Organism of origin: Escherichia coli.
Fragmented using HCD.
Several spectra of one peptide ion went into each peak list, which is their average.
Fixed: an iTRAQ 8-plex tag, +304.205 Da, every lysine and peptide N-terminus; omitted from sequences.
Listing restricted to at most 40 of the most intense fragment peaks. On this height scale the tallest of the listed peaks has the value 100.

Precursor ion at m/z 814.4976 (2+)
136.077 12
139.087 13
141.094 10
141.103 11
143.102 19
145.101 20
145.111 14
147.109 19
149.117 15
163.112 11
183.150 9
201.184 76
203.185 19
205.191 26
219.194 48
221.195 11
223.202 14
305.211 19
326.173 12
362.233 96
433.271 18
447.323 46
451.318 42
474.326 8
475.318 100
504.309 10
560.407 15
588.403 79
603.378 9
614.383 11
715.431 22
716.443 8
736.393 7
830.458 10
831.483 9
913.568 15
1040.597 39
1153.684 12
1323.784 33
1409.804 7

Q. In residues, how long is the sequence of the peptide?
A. It has 9 residues.

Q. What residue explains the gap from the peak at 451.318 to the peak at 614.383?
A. Between the peaks lies a gap of 163.065, matching tyrosine (Y), for which the residue mass is 163.063.

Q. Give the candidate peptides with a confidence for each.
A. GILPIDTYK (99%)

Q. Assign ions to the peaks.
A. 136.077 (Y immonium) | 305.211 (tag ion) | 326.173 (internal PID) | 362.233 (b1) | 447.323 (a2) | 451.318 (y1) | 475.318 (b2) | 560.407 (a3) | 588.403 (b3) | 614.383 (y2) | 715.431 (y3) | 716.443 (y3 13C) | 830.458 (y4) | 913.568 (b6) | 1040.597 (y6) | 1153.684 (y7)

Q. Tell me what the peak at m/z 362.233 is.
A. Ion: b1. m/z: 362.233. Corresponds to the first residue (G), charge 1+.

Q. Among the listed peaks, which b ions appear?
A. b1, b2, b3 and b6.

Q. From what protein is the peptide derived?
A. Ribonucleoside-diphosphate reductase 1 subunit alpha (nrdA, P00452), residues 576 to 584.

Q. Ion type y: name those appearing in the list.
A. y1, y2, y3, y4, y6 and y7.